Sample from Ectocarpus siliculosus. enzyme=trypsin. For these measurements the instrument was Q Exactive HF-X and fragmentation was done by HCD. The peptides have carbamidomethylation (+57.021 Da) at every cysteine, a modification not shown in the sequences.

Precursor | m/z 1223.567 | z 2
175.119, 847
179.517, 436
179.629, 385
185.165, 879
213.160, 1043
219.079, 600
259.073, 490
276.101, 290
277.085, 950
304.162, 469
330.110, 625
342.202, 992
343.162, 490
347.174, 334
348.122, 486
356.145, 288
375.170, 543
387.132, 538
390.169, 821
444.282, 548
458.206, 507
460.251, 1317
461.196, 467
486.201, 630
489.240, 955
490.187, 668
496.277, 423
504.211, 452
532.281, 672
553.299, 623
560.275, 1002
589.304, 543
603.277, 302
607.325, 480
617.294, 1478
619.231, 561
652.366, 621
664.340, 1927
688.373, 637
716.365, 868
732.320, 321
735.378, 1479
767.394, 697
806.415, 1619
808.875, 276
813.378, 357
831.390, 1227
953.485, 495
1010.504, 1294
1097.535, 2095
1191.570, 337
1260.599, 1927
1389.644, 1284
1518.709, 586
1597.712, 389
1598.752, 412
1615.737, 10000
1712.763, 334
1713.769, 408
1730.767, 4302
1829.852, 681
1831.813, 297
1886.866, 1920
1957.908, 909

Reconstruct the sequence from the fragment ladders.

Taking the precursor at m/z 1223.567 with its charge of 2+, we get a neutral mass of 2445.119 Da.

Reading the y ions from the C-terminus, with water plus a proton (19.018) as the start:
y1 175.119: +156.101 = R
y2 304.162: +129.043 = E
y ion 460.251: +156.089 = a gap (could be R, or G + V, in either order)
y ion 607.325: +147.074 = F
y ion 664.340: +57.015 = G
y ion 735.378: +71.038 = A
y ion 806.415: +71.037 = A
y ion 953.485: +147.070 = F
y ion 1010.504: +57.019 = G
y ion 1097.535: +87.031 = S
y ion 1260.599: +163.064 = Y
y ion 1389.644: +129.045 = E
y ion 1615.737: +226.093 = a gap (could be E + P, in either order)
y ion 1730.767: +115.030 = D
y ion 1886.866: +156.099 = a gap (could be R, or G + V, in either order)
y ion 1957.908: +71.042 = A
Going from the last y ion to the whole peptide (MH+): 488.22 = a stretch that the mass alone does not identify

In the b series, reading runs from the N-terminus and begins at a proton (1.007):
b2 213.160: +212.153 = a gap (could be L/I + V, in either order)
b3 342.202: +129.042 = E
b4 489.240: +147.038 = M(+15.99)
b5 560.275: +71.035 = A
b6 617.294: +57.019 = G
b7 716.365: +99.071 = V
b8 831.390: +115.025 = D

Combined: {212.153}EM[Oxidation]AGVD{226.093}EYSGFAAGF{156.089}ER. These steps give only the mass of each gap.

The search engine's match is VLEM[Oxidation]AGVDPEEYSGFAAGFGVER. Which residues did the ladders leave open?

VL weighs 212.152, for the gap of 212.153.
PE weighs 226.095, for the gap of 226.093.
GV weighs 156.090, for the gap of 156.089.
Its calculated mass is 2445.116 Da, and the precursor gives 2445.119.

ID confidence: 99%
Identified fragments:
175.119  y1
185.165  a2
213.160  b2
219.079  internal M[Oxidation]A
259.073  internal EM[Oxidation]-H2O
276.101  internal M[Oxidation]AG
277.085  internal EM[Oxidation]
304.162  y2
330.110  internal EM[Oxidation]A-H2O
342.202  b3
343.162  internal AGVD
347.174  internal GFAA
348.122  internal EM[Oxidation]A
356.145  internal PEE
375.170  internal M[Oxidation]AGV
390.169  internal LEM[Oxidation]
460.251  y4
489.240  b4
496.277  b5-CH4SO
532.281  a5
553.299  b6-CH4SO
560.275  b5
589.304  y5-H2O
607.325  y5
617.294  b6
652.366  b7-CH4SO
664.340  y6
688.373  a7
716.365  b7
735.378  y7
767.394  b8-CH4SO
806.415  y8
813.378  b8-H2O
831.390  b8
953.485  y9
1010.504  y10
1097.535  y11
1191.570  precursor-CH4SO²⁺
1260.599  y12
1389.644  y13
1615.737  y15
1712.763  y16-H2O
1713.769  y16-H2O isotope
1730.767  y16
1886.866  y18
1957.908  y19